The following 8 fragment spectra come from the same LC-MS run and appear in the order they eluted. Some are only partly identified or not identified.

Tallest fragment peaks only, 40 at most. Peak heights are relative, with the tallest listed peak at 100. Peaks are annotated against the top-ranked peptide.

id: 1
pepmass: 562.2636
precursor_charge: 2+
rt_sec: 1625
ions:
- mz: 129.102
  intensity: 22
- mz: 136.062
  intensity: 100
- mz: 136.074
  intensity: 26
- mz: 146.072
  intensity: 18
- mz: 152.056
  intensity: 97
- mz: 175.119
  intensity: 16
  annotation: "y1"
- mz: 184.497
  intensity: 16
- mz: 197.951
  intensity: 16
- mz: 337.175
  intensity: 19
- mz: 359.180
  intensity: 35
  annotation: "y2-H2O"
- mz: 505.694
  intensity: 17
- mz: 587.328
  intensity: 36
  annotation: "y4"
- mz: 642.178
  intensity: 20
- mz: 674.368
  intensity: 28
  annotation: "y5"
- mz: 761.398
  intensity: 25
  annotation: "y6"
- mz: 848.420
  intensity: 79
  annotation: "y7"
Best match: AGM(+15.99)SSSPLW(+15.99)R (confidence 0.70); else none of these (confidence 0.30)

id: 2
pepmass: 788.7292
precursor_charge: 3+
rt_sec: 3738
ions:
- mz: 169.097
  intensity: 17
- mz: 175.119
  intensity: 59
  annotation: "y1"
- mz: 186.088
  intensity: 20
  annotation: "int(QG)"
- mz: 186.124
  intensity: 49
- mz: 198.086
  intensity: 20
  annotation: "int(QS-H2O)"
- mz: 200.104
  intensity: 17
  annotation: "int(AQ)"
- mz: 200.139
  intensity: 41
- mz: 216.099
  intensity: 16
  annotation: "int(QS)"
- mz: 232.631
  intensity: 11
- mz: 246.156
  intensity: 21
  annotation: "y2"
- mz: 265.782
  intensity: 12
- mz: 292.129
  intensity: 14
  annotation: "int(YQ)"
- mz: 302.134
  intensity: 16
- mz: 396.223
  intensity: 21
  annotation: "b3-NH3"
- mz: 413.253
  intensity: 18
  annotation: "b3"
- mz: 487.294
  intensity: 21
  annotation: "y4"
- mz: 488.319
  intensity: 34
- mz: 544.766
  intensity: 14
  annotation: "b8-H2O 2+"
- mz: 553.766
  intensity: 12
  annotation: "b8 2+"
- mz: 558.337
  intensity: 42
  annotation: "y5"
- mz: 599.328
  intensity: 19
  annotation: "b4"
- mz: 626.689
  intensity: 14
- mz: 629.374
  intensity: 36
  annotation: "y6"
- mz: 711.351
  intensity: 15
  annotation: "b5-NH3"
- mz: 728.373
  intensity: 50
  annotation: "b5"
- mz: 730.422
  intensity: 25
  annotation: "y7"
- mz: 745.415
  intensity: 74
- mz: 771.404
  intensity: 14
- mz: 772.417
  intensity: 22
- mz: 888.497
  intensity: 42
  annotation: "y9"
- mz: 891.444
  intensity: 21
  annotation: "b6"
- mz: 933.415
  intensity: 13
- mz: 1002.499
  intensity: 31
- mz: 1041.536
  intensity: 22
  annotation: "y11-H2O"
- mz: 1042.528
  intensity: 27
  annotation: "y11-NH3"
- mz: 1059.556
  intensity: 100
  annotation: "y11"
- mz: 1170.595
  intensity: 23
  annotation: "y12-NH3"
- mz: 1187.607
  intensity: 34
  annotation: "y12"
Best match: (+57.02)-NLKWEYQSAQGNTGTAAQIAR (confidence 0.40); else NLK(+57.02)WEYQSAQGNTGTAAQIAR (confidence 0.30); else none of these (confidence 0.30)
Localization is not certain.

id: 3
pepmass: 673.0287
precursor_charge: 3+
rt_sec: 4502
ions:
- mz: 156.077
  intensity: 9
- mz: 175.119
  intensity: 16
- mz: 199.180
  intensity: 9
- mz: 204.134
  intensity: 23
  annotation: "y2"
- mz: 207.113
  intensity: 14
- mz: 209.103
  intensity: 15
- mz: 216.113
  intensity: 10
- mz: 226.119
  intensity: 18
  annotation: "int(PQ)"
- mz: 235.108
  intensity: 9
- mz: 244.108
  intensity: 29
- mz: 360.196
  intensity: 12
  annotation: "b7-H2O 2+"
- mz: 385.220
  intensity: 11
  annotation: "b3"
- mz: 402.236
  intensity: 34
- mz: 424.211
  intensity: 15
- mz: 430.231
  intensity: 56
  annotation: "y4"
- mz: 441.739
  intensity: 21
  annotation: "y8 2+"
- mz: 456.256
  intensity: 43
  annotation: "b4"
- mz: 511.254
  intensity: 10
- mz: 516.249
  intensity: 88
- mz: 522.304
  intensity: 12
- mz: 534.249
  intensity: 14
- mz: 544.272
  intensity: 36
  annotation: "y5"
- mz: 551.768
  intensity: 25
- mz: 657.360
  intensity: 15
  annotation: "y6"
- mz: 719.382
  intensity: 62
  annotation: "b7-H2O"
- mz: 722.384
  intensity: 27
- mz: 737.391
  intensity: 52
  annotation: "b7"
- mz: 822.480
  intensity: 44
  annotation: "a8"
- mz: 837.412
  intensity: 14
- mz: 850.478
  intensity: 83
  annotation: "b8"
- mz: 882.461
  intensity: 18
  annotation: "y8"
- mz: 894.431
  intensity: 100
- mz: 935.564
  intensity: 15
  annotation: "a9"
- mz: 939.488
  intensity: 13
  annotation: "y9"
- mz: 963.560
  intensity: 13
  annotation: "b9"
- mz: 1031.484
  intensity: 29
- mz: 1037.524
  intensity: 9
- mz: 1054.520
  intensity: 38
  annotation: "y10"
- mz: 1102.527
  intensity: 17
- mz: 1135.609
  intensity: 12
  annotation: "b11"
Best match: RVEAPPSLIN(+0.98)GPQINPEGK (confidence 0.90)

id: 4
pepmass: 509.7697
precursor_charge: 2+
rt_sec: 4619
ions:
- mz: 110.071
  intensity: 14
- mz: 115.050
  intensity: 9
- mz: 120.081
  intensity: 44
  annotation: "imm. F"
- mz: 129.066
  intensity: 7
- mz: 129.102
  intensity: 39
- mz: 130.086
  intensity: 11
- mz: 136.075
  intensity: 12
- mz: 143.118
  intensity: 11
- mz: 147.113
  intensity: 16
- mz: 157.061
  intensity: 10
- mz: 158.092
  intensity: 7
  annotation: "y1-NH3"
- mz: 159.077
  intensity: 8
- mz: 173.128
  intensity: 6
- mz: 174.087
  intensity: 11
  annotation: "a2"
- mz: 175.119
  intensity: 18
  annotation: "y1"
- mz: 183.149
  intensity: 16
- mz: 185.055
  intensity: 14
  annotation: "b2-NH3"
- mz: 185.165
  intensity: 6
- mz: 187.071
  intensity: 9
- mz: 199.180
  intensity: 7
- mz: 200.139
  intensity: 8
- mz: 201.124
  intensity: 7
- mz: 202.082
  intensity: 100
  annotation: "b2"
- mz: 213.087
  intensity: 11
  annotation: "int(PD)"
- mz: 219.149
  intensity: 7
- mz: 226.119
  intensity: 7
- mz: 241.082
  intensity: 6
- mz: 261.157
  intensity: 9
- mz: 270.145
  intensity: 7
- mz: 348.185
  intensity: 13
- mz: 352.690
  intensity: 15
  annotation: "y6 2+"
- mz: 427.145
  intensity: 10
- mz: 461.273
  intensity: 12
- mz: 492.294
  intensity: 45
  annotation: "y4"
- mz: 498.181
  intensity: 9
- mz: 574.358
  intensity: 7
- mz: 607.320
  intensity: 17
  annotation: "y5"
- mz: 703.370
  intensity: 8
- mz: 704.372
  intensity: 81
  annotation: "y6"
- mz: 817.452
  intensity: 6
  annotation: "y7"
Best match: SNLPDLGFR (confidence 0.99)

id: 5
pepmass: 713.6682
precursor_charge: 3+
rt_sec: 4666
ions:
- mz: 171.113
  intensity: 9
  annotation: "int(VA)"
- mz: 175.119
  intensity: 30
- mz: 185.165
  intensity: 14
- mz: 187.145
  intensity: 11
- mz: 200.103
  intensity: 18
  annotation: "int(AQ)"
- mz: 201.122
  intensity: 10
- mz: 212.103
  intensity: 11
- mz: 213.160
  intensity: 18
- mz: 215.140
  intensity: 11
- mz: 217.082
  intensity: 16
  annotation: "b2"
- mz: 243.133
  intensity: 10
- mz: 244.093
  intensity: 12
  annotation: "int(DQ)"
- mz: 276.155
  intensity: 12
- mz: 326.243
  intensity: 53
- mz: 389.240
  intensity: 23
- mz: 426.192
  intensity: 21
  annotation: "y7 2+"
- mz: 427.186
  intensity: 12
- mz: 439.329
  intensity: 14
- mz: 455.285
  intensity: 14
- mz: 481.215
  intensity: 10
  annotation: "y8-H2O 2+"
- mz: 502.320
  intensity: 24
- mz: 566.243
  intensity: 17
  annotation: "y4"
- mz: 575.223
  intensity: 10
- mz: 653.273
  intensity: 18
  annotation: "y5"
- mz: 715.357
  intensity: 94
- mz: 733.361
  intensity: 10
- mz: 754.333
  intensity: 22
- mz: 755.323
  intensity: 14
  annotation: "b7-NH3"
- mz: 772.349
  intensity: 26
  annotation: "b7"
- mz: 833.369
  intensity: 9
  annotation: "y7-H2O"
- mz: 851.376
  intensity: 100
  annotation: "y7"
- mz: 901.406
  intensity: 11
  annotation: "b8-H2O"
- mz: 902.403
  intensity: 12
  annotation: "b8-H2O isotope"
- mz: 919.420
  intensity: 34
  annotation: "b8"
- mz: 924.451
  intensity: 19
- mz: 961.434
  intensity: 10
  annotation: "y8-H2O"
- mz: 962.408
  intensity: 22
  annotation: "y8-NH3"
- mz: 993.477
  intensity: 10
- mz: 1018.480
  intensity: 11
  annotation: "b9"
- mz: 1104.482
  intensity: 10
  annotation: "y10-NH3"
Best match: TN(+0.98)AQLDQFVAAQPTSC(+57.02)QMK (confidence 0.85); else none of these (confidence 0.15)

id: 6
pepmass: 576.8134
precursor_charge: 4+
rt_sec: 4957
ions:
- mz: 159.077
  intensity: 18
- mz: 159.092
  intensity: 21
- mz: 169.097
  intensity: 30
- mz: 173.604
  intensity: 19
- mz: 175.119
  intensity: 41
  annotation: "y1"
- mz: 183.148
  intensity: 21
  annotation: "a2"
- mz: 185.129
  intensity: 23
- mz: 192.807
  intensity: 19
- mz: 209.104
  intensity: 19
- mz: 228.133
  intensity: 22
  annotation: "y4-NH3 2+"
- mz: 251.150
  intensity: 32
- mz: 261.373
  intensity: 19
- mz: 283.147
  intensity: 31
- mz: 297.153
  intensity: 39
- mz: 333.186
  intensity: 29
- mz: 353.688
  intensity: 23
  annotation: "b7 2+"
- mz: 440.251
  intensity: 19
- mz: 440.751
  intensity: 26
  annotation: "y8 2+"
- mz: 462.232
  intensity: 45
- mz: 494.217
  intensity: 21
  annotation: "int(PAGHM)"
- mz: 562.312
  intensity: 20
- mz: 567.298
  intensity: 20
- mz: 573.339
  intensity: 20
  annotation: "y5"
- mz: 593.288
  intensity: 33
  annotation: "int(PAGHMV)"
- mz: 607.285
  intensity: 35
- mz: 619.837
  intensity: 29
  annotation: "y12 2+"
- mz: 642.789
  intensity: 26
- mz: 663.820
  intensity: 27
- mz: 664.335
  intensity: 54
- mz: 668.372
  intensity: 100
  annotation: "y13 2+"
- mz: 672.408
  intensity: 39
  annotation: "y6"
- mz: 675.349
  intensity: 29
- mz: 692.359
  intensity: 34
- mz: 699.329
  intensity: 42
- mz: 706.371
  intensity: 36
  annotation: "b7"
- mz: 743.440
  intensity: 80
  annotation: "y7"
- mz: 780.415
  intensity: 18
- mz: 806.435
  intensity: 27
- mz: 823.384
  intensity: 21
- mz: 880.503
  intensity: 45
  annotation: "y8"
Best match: LPAGHMVVYPASSLHAVTPVTR selected as M+1 (confidence 0.90)

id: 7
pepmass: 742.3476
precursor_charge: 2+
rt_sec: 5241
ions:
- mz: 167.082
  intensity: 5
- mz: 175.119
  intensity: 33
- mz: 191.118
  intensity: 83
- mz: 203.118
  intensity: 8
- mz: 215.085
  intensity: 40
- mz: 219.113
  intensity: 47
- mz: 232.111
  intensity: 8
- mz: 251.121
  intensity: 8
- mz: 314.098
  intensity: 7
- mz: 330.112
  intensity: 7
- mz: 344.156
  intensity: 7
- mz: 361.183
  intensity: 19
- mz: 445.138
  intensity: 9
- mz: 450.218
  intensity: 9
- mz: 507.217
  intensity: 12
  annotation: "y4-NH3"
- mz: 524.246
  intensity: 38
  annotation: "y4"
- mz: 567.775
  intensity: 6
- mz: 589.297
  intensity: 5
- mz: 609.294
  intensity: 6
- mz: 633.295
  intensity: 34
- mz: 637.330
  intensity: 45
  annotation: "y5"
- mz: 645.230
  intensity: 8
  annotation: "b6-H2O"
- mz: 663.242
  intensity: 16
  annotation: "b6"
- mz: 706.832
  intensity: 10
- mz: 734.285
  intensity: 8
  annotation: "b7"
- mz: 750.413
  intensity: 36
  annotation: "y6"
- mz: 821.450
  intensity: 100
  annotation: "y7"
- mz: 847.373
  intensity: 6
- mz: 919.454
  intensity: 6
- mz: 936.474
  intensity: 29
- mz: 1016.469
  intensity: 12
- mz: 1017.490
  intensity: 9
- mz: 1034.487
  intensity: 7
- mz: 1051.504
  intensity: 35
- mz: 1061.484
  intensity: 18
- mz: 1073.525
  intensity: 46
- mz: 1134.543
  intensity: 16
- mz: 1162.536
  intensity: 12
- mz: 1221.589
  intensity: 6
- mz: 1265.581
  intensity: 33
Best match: M(+15.99)QNDASALLFPNF (confidence 0.25); else none of these (confidence 0.75)

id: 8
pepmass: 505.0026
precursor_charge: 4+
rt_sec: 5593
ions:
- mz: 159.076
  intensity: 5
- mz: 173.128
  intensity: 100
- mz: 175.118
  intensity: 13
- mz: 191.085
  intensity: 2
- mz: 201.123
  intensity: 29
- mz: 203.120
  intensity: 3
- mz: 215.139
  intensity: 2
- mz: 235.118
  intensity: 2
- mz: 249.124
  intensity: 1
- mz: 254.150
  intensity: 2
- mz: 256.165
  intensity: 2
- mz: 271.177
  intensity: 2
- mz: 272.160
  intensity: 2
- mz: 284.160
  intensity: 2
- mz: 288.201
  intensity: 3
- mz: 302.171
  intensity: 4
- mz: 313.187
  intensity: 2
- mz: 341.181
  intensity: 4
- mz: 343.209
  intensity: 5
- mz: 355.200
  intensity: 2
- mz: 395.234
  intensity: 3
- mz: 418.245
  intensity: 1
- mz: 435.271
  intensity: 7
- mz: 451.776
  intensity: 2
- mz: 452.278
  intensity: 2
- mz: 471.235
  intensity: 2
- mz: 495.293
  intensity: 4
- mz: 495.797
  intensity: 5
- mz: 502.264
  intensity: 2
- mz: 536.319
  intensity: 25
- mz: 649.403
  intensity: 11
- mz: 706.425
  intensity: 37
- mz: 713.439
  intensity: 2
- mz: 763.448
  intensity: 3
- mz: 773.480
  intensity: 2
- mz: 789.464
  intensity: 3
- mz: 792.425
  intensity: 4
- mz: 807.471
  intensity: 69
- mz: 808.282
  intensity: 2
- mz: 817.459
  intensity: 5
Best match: unknown

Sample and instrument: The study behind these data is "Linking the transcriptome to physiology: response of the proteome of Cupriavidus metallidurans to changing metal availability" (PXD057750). Sampled organism(s): Cupriavidus metallidurans CH34. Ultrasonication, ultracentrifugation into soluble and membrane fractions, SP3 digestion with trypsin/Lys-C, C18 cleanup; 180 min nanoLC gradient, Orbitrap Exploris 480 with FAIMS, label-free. Recorded for this sample: medium: Tris-buffered mineral salt medium with sodium gluconate. Cleavage enzyme: trypsin. Acquisition: HCD on Orbitrap Exploris 480.